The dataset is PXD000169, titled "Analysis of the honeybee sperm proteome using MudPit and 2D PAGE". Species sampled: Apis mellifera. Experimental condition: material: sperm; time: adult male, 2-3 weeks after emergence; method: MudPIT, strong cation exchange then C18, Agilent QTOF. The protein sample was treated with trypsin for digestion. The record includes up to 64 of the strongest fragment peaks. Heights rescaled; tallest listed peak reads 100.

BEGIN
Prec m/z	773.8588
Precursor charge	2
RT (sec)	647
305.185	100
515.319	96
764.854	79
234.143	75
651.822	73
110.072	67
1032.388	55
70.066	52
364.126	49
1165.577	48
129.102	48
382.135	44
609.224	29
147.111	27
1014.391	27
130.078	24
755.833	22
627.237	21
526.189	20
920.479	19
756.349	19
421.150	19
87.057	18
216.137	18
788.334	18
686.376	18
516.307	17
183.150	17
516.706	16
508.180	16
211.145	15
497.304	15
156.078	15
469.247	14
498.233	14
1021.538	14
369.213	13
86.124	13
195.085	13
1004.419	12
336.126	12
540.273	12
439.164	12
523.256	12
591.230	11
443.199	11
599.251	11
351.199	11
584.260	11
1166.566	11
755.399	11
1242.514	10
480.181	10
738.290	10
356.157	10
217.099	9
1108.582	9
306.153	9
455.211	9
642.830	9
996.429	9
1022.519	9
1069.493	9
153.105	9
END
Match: EDHGSTFSGNPLASK (confident)
Modifications: none; Precursor error: -1.9 ppm; Matched intensity: 78%; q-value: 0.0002; Species: Apis mellifera; Cleavage: one end was not made by the enzyme; Residues the ladder does not order: E1-D2, F7-S8, G9-N10, P11-L12
Fragment ions: 70.066 is imm P; 87.057 is imm N; 110.072 is imm H; 129.102 is y1-H2O; 147.111 is y1; 183.150 is int PL-CO; 195.085 is int HG; 211.145 is int PL; 216.137 is y2-H2O; 234.143 is y2; 305.185 is y3; 356.157 is int SGNP; 364.126 is b3-H2O; 369.213 is int PLAS; 382.135 is b3; 421.150 is b4-H2O; 439.164 is b4; 497.304 is y5-H2O; 508.180 is b5-H2O; 515.319 is y5; 516.706 is b10 2+; 526.189 is b5; 609.224 is b6-H2O; 627.237 is b6; 642.830 is y13-H2O 2+; 651.822 is y13 2+; 686.376 is y7; 755.399 is y8-H2O; 764.854 is precursor-H2O 2+; 920.479 is y9; 1004.419 is a10; 1014.391 is b10-H2O; 1021.538 is y10; 1032.388 is b10; 1108.582 is y11; 1165.577 is y12; 1166.566 is y12 iso1; 1242.514 is b12